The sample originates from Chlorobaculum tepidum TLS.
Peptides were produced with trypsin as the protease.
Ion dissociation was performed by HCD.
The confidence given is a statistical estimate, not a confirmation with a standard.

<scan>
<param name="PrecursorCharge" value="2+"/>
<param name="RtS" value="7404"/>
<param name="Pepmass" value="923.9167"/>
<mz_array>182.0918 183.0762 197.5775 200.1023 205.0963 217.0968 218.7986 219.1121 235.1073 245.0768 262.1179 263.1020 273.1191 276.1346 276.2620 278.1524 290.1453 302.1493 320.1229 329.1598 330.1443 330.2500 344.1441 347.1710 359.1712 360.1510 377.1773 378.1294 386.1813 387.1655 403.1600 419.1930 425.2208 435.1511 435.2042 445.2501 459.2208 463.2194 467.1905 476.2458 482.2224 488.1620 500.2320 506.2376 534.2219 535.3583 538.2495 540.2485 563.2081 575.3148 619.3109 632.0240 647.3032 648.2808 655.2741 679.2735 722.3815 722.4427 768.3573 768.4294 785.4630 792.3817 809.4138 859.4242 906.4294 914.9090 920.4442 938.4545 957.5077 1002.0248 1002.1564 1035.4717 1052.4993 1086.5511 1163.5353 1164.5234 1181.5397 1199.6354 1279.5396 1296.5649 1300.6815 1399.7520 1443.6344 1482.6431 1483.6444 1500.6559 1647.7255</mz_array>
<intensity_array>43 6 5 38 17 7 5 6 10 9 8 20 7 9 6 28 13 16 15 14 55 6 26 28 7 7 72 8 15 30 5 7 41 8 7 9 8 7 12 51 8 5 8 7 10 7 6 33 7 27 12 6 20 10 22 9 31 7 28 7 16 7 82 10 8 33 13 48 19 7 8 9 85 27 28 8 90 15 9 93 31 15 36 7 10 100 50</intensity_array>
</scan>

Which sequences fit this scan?
1. QAFGFDENESFVVSDR (0.99)

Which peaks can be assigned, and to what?
ion	m/z
b2-18	182.09
b2-17	183.08
b2	200.10
int. FG	205.10
int. SF-18	217.10
int. AF	219.11
int. SF	235.11
int. DE	245.08
int. FD	263.10
y2-17	273.12
int. AFG	276.13
y2	290.15
int. GFD	320.12
b3-18	329.16
b3-17	330.14
b3	347.17
y3-17	360.15
y3	377.18
b4-18	386.18
b4-17	387.17
y4-17	459.22
int. ESFV	463.22
int. FGFD	467.19
y4	476.25
int. DENE	488.16
y5	575.31
b6-18	648.28
y6	722.38
y7-17	792.38
y7	809.41
p-18^2+	914.91
y8-18	920.44
y8	938.45
y9-17	1035.47
y9	1052.50
y10-18	1163.54
y10-17	1164.52
y10	1181.54
y11-17	1279.54
y11	1296.56
y12	1443.63
y13-18	1482.64
y13-18 iso1	1483.64
y13	1500.66
y14	1647.73

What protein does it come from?
Transketolase (tkt, Q8KBB9), residues 296 to 311.

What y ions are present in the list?
y2, y3, y4, y5, y6, y7, y8, y9, y10, y11, y12, y13 and y14.